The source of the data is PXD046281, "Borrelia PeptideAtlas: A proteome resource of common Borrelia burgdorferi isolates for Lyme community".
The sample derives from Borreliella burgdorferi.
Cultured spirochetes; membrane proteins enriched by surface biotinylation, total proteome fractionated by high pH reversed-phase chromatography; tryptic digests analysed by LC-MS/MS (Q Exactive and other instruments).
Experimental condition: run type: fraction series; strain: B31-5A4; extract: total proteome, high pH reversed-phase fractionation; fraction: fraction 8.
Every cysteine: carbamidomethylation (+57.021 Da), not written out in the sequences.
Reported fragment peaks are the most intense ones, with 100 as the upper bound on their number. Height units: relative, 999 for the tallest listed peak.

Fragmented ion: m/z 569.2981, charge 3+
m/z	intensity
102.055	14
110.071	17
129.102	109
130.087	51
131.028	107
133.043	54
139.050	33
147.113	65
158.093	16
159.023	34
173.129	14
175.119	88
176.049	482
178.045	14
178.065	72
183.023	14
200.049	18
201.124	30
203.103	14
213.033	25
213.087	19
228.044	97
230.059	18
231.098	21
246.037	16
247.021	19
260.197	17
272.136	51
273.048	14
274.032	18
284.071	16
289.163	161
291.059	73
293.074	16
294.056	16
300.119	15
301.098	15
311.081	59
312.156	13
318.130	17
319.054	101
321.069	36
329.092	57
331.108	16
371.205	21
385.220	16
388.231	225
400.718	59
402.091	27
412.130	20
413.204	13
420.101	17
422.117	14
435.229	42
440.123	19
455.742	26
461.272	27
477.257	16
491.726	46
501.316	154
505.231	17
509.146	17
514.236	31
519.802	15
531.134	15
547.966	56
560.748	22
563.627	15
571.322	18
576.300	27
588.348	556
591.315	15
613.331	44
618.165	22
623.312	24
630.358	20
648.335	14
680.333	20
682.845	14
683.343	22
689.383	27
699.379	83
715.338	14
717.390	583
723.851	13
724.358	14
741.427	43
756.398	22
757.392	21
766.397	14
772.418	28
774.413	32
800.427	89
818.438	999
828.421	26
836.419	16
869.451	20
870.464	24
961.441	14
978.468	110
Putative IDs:
* VERVEKEM(ox)LDNSLK: very high, 99%
Chemical formula: C71H124N20O26S | Precursor mass error: +0.5 ppm | Cleavages seen: 10 of 13 | Observed mass: 1704.872 Da
Ions assigned: 102.055 -> imm(E); 129.102 -> y1-H2O; 130.087 -> y1-NH3; 147.113 -> y1; 201.124 -> a2; 260.197 -> y2; 385.220 -> b3; 461.272 -> y4; 547.966 -> precursor-CH4SO^3; 563.627 -> precursor-NH3^3; 576.300 -> y5; 613.331 -> b5; 623.312 -> b10^2; 680.333 -> b11^2; 689.383 -> y6; 715.338 -> b12-NH3^2; 723.851 -> b12^2; 724.358 -> b12^2 iso1; 741.427 -> b6; 772.418 -> y7-CH4SO; 836.419 -> y7; 870.464 -> b7